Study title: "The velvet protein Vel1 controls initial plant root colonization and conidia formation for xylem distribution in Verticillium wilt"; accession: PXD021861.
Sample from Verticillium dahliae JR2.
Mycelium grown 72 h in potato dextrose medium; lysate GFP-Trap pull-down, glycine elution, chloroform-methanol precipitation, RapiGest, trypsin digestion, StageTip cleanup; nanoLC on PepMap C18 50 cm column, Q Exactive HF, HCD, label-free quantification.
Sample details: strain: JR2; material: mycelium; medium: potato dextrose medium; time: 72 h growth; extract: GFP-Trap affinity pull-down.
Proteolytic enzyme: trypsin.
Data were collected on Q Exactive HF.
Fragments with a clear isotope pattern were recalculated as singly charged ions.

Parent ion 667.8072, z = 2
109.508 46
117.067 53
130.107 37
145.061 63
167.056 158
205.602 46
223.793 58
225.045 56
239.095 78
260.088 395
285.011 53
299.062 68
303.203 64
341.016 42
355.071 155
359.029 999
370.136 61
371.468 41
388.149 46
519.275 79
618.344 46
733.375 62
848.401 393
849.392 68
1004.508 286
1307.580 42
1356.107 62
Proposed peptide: SGDAGVDDVTDGVK, secure
Mods: none; Chemical formula: C53H87N15O25; Mass error: +0.1 ppm; Intensity explained: 35%; Backbone bonds with an ion: 8 of 13; Species: Verticillium dahliae; Order taken from the database: S1-G2, A4-G5, T10-D11, G12-K14
Peak assignments:
260.088	b3+
848.401	y8+
519.275	y5+
303.203	y3+
145.061	b2+
733.375	y7+
370.136	b5-H2O+
117.067	a2+
388.149	b5+
618.344	y6+